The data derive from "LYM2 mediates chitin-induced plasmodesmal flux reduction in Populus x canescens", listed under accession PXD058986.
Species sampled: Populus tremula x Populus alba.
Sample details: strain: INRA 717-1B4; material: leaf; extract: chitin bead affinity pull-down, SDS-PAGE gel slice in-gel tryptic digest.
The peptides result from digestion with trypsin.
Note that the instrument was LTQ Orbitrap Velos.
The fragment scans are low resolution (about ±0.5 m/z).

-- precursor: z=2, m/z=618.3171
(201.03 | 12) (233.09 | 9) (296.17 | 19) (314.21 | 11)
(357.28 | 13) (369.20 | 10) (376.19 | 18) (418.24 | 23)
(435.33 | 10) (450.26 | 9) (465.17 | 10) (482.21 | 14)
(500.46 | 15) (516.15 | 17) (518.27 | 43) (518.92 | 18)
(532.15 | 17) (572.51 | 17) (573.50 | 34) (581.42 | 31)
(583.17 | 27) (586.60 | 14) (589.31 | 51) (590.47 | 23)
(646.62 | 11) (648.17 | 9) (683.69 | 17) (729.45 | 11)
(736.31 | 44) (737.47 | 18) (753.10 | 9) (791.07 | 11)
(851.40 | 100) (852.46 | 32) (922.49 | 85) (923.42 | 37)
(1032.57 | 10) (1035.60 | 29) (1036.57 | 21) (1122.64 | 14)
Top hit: ISIADFGGVGDGK
How sure: 99%
Mods: none
Chemical formula: C54H86N14O19
Precursor mass error: +0.2 ppm
Explained intensity: 68%
Cleavages seen: 9 of 12
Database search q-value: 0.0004
Measured neutral mass: 1234.620 Da
Fragment assignments: {"y9": 851.40, "y10": 922.49, "y7": 589.31, "y8": 736.31, "y11++": 518.27, "y10 isotope": 923.42, "y9 isotope": 852.46, "y11": 1035.60, "y7 isotope": 590.47, "y11 isotope": 1036.57, "b3-H2O": 296.17, "y4": 376.19, "y8 isotope": 737.47, "y6": 532.15, "b5": 500.46, "b5-H2O": 482.21, "y12": 1122.64, "a4": 357.28, "b2": 201.03, "b3": 314.21, "b11": 1032.57}